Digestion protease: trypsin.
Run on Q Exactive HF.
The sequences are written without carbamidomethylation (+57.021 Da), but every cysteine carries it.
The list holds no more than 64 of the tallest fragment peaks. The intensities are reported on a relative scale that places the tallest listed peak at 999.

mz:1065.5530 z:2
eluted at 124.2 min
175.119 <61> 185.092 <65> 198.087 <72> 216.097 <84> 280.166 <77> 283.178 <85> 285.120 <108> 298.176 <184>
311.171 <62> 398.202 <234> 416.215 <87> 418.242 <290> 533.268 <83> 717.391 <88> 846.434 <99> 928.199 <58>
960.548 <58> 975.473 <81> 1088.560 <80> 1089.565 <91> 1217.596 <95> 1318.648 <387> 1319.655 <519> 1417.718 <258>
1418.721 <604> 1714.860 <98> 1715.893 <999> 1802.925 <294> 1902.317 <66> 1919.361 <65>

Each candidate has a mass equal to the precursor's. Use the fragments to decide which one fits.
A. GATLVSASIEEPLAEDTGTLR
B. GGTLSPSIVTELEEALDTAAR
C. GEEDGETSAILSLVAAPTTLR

(B)
The matched b and y ions number 1 for A, 12 for B and 1 for C.

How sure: secure, 99%
Ion assignments: 1319.655 y(12) M+1, 1318.648 y(12), 418.242 y(4), 1417.718 y(13), 398.202 b(5)-H2O, 298.176 int. LSP, 846.434 y(8), 1217.596 y(11), 1089.565 y(10) M+1, 717.391 y(7), 416.215 b(5), 216.097 b(3), 533.268 y(5), 975.473 y(9), 1088.560 y(10), 280.166 int. LSP-H2O, 198.087 b(3)-H2O, 311.171 b(4)-H2O, 175.119 y(1)